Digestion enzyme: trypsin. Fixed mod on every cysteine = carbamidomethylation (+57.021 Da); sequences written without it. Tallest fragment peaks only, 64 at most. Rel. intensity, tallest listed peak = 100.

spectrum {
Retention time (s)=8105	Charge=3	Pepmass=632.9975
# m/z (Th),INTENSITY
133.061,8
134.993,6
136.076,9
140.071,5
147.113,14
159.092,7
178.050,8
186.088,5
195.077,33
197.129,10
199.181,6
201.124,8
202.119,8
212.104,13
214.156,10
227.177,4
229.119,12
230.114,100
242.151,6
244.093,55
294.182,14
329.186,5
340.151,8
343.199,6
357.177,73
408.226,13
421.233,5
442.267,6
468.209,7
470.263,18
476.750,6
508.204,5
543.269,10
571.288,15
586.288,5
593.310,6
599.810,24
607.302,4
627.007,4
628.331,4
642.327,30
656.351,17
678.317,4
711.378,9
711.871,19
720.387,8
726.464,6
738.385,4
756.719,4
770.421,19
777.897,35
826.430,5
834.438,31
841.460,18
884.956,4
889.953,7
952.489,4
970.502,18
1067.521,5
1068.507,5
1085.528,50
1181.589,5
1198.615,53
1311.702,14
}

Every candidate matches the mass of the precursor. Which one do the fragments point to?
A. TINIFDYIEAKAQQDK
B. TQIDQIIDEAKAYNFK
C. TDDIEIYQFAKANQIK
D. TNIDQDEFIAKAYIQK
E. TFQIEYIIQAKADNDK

It is B, TQIDQIIDEAKAYNFK. A count of matched b and y ions gives 3 for A, 22 for B, 1 for C, 3 for D and 1 for E.

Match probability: 99%
Matched peaks: {"immonium Y": 136.076, "y1": 147.113, "internal II-28": 199.181, "internal ID-28": 201.124, "a2": 202.119, "b2-18": 212.104, "internal QI-28": 214.156, "internal II": 227.177, "internal ID": 229.119, "b2": 230.114, "internal QI": 242.151, "internal DQ": 244.093, "y2": 294.182, "internal EAK": 329.186, "b3": 343.199, "internal QID": 357.177, "y3": 408.226, "y7^2": 421.233, "internal IDQI": 470.263, "y8-18^2": 476.750, "y9^2": 543.269, "y4": 571.288, "b5": 586.288, "y10^2": 599.810, "b11^2": 628.331, "y5": 642.327, "y11^2": 656.351, "y12-18^2": 711.378, "y12-17^2": 711.871, "y12^2": 720.387, "y6": 770.421, "y13^2": 777.897, "y14^2": 834.438, "y7": 841.460, "y15-17^2": 889.953, "y8-18": 952.489, "y8": 970.502, "y9-18": 1067.521, "y9-17": 1068.507, "y9": 1085.528, "y10-17": 1181.589, "y10": 1198.615, "y11": 1311.702}